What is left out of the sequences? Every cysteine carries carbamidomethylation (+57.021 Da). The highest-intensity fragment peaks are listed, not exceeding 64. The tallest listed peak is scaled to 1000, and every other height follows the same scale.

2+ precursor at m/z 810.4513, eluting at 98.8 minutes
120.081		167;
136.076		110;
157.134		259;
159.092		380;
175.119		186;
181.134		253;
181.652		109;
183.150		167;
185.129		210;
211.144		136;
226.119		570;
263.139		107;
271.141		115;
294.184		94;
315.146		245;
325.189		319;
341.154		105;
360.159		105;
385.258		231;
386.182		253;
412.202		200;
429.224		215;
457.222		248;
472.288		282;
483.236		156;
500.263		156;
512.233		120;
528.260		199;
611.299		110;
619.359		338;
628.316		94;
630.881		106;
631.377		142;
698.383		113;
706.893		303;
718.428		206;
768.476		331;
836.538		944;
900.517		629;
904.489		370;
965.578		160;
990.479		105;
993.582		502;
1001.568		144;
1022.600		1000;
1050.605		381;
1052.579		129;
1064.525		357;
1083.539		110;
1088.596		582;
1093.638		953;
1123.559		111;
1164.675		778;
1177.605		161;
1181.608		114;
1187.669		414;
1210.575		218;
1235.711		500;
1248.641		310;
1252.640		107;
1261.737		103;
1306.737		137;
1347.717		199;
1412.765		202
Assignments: 175.119 [y1 +R], 768.476 [y8], 993.582 [y11 +PGA], 1050.605 [y12 +G], 630.881 [y14^2+ +PL], 360.159 [b3 +MLD]
Plausible peptides:
* MLDPLGPGAPVLVAGGR: high, 90%
Mods: none
Molecular formula: C72H122N20O20S
Calculated mass: 1618.8865 Da
Backbone bonds with an ion: 5 of 16
Taxon: Mycobacterium tuberculosis
Measured neutral mass: 1618.888 Da
Residues the ladder does not order: M1-D3, P4-L5, P7-A9, P10-G16
Probable co-eluting peptide: IAESAVMGSHVVALCGEVFPVTR, charge 3, m/z 810.42; its peaks: 185.129 [b2], 472.288 [y4], 619.359 [y5], 718.428 [y6], 904.489 [y8], 1064.525 [y9], 1177.605 [y10], 1248.641 [y11], 1252.640 [b13], 1347.717 [y12]

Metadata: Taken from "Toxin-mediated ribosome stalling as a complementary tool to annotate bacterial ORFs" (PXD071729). Sample: Mycobacterium tuberculosis H37Rv. Peptides were generated by digestion with trypsin. Measurements were performed with Orbitrap Eclipse as the instrument.